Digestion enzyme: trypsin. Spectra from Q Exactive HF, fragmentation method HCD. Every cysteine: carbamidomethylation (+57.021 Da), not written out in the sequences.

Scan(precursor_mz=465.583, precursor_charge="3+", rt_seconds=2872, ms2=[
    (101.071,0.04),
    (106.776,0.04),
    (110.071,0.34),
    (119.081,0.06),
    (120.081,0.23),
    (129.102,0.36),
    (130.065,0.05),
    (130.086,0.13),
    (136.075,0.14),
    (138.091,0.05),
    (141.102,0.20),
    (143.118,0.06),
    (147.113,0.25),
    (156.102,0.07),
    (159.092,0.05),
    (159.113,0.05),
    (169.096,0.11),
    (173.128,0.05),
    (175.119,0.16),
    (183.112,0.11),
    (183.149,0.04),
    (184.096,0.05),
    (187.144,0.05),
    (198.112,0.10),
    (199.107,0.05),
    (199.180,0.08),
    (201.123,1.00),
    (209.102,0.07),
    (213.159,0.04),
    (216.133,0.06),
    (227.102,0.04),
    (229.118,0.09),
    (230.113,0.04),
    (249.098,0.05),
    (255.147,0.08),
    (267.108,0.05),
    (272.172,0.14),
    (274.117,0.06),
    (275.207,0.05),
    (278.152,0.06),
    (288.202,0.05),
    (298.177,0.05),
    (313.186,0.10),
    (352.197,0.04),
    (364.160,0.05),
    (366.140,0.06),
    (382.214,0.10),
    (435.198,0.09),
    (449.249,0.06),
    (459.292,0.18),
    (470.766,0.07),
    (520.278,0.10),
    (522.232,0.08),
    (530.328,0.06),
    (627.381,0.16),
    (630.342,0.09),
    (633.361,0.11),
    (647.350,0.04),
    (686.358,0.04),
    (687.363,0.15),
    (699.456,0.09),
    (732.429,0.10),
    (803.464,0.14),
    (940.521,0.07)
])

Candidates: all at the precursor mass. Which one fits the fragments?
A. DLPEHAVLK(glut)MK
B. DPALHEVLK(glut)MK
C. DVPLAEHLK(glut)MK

A fits best. Matched fragment ions of the b and y series: 9 for A, 5 for B and 4 for C.

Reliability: probable
Interpreted peaks: 147.113 [y1+] | 278.152 [y2+] | 520.278 [y3+] | 633.361 [y4+] | 732.429 [y5+] | 803.464 [y6+] | 940.521 [y7+] | 470.766 [y7++] | 229.118 [b2+] | 129.102 [y1-H2O+] | 130.086 [y1-NH3+] | 201.123 [a2+] | 298.177 [a3+] | 364.160 [PEH internal] | 435.198 [PEHA internal] | 647.350 [PEHAVL internal] | 110.071 [imm H]